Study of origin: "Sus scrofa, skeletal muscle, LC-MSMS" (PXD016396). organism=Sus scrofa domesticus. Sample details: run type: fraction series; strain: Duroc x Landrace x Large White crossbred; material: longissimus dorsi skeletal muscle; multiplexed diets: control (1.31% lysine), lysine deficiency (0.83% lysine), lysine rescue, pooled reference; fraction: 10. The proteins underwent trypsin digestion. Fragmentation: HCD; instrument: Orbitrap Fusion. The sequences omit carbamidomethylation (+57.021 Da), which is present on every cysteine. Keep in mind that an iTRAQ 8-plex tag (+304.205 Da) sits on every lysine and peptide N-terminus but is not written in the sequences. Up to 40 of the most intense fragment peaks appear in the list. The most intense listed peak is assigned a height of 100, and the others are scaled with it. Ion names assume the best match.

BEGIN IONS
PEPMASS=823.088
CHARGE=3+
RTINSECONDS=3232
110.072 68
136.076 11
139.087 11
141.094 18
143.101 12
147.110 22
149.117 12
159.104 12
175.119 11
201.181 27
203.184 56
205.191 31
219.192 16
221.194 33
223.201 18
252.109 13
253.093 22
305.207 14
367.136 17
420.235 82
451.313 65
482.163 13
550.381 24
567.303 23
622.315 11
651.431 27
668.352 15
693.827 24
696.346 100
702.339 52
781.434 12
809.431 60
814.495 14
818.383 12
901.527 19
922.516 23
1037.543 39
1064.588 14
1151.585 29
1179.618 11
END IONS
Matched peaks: imm. H 110.072 | imm. Y 136.076 | internal-NH 252.109 | internal-HD 253.093 | internal-DNH 367.136 | b1 420.235 | y1 451.313 | internal-DNHD 482.163 | y2 550.381 | b2 567.303 | y3 651.431 | a3 668.352 | b9-NH3^2 693.827 | b3 696.346 | b9^2 702.339 | a4 781.434 | b4 809.431 | y4 814.495 | b11-H2O^2 818.383 | y5 901.527 | b5 922.516 | b6 1037.543 | y6 1064.588 | b7 1151.585 | y7 1179.618
Sequence: DFEIIDNHDYSYTVK (very high)
Mods: only the fixed ones | Formula: C98[13C]14H167N25[15N]2O35 | Monoisotopic mass: 2466.2528 Da | Bond coverage: 14 of 14 | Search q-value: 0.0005 | Precursor neutral mass: 2466.242 Da